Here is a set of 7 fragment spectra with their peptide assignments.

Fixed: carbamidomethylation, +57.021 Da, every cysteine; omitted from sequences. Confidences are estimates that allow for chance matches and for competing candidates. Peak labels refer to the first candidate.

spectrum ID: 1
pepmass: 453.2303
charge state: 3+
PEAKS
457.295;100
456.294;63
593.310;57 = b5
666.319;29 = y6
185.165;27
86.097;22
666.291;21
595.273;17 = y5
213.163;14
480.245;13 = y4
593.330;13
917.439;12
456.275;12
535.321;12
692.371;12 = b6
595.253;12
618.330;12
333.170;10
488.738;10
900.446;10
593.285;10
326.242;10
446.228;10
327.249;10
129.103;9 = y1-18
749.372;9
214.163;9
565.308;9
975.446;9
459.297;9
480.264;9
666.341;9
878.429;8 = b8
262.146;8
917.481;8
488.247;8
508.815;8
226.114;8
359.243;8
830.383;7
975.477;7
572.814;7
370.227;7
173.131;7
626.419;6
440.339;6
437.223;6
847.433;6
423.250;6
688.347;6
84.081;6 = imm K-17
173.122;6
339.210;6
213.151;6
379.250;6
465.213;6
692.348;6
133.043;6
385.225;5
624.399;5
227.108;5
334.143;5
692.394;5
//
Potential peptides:
  KYGPFVADFADK (probable)

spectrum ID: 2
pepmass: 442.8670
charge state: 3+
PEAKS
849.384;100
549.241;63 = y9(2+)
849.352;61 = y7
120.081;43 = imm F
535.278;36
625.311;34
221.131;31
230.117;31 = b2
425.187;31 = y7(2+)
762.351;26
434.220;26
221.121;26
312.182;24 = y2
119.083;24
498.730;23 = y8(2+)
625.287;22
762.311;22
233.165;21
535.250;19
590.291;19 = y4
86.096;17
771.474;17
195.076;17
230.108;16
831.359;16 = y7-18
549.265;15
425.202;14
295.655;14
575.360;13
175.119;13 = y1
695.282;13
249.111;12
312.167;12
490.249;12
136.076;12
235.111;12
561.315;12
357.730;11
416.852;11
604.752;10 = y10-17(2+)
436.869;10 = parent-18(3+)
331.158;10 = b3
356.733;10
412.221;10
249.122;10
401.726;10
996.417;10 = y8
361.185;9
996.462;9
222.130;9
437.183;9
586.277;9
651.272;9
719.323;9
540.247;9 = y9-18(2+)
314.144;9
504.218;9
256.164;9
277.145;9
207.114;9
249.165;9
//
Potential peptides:
  TQTFSGDFMHR (secure)

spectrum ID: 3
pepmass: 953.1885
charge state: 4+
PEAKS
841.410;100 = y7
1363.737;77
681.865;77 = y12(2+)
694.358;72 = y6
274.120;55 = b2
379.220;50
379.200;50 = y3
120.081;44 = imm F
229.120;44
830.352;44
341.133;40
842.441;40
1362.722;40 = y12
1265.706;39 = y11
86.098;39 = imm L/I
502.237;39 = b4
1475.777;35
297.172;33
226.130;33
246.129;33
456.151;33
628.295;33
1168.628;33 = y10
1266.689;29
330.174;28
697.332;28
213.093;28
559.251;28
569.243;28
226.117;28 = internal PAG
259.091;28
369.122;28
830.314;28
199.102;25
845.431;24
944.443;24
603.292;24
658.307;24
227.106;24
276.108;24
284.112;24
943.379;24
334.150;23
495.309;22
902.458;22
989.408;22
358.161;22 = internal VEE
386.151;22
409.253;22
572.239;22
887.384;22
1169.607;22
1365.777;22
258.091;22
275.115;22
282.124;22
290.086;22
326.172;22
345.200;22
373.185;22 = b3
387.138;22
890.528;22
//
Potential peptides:
  SWVEEPCESINEPQCPAGFETPPTLLFSLDGFR (probable)

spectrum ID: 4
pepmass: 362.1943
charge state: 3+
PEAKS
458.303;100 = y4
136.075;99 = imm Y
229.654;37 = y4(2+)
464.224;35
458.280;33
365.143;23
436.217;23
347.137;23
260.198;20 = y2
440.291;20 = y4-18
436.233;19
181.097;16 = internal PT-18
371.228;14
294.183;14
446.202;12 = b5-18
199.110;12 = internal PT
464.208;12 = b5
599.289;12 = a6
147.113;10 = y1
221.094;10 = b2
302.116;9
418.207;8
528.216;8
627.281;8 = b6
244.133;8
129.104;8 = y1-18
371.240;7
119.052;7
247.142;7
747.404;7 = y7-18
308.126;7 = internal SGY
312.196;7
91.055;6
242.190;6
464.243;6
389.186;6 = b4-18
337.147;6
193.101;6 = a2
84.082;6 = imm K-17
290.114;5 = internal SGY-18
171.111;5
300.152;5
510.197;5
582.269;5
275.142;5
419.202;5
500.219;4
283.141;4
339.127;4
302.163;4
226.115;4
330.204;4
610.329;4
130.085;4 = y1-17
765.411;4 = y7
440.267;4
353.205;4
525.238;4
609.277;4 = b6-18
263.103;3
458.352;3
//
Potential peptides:
  YGVSGYPTLK (secure)

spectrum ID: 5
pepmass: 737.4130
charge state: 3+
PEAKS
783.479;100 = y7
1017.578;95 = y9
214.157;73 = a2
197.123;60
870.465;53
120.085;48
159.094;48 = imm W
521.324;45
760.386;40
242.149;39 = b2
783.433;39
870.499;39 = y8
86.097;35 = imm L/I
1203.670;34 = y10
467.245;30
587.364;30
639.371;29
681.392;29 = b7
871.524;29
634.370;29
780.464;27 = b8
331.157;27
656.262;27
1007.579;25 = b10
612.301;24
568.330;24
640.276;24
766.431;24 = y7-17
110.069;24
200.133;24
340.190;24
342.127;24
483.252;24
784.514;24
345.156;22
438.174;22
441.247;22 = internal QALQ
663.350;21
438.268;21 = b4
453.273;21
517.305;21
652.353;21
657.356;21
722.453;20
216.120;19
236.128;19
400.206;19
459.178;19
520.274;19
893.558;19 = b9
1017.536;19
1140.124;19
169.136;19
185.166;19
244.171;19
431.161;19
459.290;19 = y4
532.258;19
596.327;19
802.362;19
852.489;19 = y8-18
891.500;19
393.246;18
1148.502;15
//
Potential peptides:
  QIPVVGSVLNWFSPVQALQK (probable)

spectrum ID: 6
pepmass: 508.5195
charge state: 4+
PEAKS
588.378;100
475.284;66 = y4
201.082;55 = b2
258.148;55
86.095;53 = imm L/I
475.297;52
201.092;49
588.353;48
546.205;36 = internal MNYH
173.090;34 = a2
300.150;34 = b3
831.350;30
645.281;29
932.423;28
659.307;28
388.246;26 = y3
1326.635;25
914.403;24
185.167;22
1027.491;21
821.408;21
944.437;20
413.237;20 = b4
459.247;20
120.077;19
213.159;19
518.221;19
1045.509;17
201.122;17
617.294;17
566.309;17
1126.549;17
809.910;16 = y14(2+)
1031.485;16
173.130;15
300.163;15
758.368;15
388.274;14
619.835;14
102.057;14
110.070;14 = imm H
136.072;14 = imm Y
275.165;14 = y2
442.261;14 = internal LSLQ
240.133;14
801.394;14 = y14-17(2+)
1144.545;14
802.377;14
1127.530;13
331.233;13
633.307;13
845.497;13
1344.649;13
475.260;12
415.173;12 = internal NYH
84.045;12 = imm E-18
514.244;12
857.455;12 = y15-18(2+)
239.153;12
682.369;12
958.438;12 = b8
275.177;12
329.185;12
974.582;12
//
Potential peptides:
  AEVIMNYHVGETVLSLQK (probable)

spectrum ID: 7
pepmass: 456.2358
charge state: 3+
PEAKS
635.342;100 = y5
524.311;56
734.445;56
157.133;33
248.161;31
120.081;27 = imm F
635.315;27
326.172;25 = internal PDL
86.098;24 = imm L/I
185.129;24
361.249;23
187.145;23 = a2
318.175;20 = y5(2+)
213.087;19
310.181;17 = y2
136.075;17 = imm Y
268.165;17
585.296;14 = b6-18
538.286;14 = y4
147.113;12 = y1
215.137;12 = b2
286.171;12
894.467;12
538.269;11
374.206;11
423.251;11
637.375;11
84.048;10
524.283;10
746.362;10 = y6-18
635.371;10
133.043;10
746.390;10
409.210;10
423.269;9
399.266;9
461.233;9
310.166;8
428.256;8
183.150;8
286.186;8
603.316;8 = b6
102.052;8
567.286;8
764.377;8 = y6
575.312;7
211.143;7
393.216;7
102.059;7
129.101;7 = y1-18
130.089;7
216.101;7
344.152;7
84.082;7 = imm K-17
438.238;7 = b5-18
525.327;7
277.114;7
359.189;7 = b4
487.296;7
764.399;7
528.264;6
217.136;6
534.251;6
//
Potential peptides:
  ITSGPFEPDLYK (probable)

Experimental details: The material is from Homo sapiens. The sample was digested using trypsin. The experiment used TripleTOF 5600 as its mass spectrometer.